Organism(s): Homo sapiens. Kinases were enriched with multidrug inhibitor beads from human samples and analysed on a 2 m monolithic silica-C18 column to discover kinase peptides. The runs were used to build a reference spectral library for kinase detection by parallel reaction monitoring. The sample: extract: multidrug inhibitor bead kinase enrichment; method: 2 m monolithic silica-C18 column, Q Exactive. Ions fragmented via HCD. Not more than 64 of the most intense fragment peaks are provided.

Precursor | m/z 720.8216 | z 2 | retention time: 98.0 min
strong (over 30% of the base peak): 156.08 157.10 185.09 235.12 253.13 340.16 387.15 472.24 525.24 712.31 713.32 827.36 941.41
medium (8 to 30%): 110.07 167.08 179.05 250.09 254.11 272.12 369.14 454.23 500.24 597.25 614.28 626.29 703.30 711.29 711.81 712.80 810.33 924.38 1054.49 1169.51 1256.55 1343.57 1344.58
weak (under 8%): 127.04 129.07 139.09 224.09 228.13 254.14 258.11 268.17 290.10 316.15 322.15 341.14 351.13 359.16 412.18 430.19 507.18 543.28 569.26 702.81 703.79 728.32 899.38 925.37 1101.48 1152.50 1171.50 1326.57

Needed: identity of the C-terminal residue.
H, histidine.

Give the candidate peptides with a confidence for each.
PSSDLNNSTGQSPH
How sure: 99%

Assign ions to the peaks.
110.07 imm H | 156.08 y1 | 157.10 a2 | 167.08 b2-H2O | 185.09 b2 | 228.13 internal LN | 235.12 y2-H2O | 253.13 y2 | 254.11 b3-H2O | 272.12 b3 | 290.10 internal SSD | 316.15 internal SDL | 322.15 y3-H2O | 340.16 y3 | 359.16 a4 | 369.14 b4-H2O | 387.15 b4 | 430.19 internal SDLN | 472.24 a5 | 500.24 b5 | 525.24 y5 | 597.25 b6-NH3 | 614.28 b6 | 626.29 y6 | 711.29 b7-NH3 | 711.81 prec-H2O++ | 712.31 prec-NH3++ | 713.32 y7 | 728.32 b7 | 810.33 y8-NH3 | 827.36 y8 | 899.38 b9-NH3 | 924.38 y9-NH3 | 941.41 y9 | 1054.49 y10 | 1101.48 b11 | 1152.50 y11-NH3 | 1169.51 y11 | 1171.50 b12-NH3 | 1256.55 y12 | 1343.57 y13 | 1344.58 y13 isotope

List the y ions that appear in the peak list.
y1, y2, y3, y5, y6, y7, y8, y9, y10, y11, y12 and y13.

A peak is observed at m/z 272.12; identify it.
m/z 272.12 is assigned as b3, that is, the first 3 residues (PSS), charge 1+.

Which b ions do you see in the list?
b2, b3, b4, b5, b6, b7 and b11.